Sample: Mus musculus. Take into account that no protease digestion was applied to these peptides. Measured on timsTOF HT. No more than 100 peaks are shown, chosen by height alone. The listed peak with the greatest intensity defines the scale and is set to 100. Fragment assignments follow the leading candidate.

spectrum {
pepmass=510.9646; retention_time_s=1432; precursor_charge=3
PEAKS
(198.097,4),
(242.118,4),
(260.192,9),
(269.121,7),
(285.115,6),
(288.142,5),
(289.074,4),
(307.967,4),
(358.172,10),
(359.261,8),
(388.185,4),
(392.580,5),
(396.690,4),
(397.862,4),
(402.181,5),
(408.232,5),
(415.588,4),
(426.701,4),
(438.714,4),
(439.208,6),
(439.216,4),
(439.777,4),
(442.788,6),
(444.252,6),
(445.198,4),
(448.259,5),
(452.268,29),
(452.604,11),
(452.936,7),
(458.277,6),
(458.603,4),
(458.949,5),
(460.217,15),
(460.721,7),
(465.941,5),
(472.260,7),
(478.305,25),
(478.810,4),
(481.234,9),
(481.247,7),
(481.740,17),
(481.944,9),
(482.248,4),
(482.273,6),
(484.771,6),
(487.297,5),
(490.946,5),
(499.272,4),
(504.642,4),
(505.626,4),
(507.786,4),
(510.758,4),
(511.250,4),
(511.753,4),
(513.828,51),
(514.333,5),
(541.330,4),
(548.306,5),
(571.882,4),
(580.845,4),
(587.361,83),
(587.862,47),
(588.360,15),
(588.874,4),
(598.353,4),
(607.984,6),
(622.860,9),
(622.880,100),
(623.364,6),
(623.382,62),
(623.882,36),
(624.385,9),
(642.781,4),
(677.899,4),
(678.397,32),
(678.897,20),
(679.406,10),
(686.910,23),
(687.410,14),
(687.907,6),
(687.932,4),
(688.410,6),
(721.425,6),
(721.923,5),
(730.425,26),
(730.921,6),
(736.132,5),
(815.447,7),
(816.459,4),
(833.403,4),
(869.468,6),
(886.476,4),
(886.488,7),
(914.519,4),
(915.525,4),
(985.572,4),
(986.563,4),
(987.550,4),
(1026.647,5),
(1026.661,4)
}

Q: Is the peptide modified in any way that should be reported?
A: No reportable modification.

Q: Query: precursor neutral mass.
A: That works out to 1529.872 Da: (m/z − 1.00728) × 3.

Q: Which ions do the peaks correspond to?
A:
  260.192 y2 +LK
  359.261 y3 +V
  442.788 y8(2+)
  478.305 y9(2+) +A
  1026.647 y10 +A
  513.828 y10(2+)
  587.361 y11(2+) +F
  622.880 y12(2+) +A
  415.588 y12(3+)
  686.910 y13(2+) +Q
  458.277 y13(3+)
  730.425 y14(2+) +S
  358.172 b4
  678.397 y13-NH3(2+)
  721.425 y14-H2O(2+)
  269.121 b3-H2O
  478.810 y9(2+) M+1
  514.333 y10(2+) M+1
  587.862 y11(2+) M+1
  588.360 y11(2+) M+2
  623.382 y12(2+) M+1
  623.882 y12(2+) M+2
  624.385 y12(2+) M+3
  678.897 y13-NH3(2+) M+1
  687.410 y13(2+) M+1
  687.907 y13(2+) M+2
  688.410 y13(2+) M+3
  721.923 y14-H2O(2+) M+1
  730.921 y14(2+) M+1

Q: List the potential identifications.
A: ASQAFAAQRGLAVLK, confident, 99%